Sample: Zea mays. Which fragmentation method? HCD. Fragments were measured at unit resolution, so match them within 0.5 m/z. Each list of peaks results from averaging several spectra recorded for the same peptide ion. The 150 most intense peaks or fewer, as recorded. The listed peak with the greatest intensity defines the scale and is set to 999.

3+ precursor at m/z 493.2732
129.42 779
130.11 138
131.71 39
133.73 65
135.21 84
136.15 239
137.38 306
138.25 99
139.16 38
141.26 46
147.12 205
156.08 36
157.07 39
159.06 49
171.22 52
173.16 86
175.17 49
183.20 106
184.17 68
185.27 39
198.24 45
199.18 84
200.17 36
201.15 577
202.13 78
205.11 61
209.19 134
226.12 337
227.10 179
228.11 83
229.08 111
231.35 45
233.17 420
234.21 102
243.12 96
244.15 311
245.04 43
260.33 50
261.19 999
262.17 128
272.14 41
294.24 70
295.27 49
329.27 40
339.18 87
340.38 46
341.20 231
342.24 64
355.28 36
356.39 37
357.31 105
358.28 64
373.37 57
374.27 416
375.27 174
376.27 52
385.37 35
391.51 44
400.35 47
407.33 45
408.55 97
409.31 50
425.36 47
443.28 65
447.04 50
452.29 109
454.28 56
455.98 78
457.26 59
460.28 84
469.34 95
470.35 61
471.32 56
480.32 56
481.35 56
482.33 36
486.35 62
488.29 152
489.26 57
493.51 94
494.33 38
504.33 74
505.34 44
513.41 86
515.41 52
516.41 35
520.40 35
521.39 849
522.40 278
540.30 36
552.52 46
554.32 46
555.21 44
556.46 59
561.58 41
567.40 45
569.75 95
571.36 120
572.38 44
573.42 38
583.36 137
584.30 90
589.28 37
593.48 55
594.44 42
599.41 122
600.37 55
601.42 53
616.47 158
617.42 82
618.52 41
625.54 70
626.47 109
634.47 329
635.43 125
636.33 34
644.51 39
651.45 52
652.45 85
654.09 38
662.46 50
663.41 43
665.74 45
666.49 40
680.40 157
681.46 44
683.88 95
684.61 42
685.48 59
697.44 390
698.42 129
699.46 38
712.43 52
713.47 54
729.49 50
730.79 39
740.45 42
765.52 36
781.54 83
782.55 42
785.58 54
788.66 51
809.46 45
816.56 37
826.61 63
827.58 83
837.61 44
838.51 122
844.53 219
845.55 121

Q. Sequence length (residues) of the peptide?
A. Number of residues: 12.

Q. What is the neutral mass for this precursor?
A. (m/z − 1.00728) × 3 = 1476.798 Da.

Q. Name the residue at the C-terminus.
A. Lysine [K].

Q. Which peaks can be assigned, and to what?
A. 130.11 y1-NH3, 147.12 y1, 201.15 a2, 229.08 b2, 244.15 y2-NH3, 261.19 y2, 357.31 b3, 374.27 y3, 454.28 b4, 521.39 y4, 522.40 y4 isotope, 583.36 b5, 616.47 y5-H2O or y10-H2O++, 634.47 y5, 635.43 y5 isotope, 697.44 b6, 698.42 b6 isotope, 781.54 y6, 782.55 y6 isotope, 844.53 b7, 845.55 b7 isotope

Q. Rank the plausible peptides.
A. DLKPENFLFLNK
Assignment confidence: 0.99
Next best: none in contention

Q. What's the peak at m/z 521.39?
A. At m/z 521.39: y4, corresponding to the last 4 residues (FLNK), charge 1+.